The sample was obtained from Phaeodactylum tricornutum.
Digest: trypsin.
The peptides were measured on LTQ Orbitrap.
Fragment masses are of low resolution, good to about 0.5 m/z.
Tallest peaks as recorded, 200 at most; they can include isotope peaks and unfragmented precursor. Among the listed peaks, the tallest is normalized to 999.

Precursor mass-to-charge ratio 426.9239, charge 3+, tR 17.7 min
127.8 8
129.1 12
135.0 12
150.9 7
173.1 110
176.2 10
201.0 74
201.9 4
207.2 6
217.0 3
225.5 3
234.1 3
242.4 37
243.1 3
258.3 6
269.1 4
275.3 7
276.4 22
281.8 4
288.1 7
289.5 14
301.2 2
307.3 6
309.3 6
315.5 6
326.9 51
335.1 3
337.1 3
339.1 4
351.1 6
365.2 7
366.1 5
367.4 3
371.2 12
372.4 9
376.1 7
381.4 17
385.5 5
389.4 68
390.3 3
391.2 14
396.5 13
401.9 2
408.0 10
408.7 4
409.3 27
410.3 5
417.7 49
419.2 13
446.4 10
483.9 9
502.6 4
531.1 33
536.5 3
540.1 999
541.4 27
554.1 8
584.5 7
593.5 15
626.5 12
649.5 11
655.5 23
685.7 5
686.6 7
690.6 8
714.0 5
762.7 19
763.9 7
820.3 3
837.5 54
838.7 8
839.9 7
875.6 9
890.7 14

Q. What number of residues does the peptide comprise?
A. The peptide has 11 residues.

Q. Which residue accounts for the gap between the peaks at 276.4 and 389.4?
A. Observed 113.0, residue mass 113.1, matched to leucine or isoleucine (L/I).

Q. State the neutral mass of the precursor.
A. With 1.00728 as the proton mass, (m/z − 1.00728) × 3 = 1277.750 Da.

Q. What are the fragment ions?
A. 173.1 = a2, 201.0 = b2, 276.4 = y2, 389.4 = y3, 390.3 = y3 13C, 531.1 = y9-H2O++, 540.1 = y9++, 837.5 = y7, 838.7 = y7 13C

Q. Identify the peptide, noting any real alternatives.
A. SILKPFGFLTR (0.99)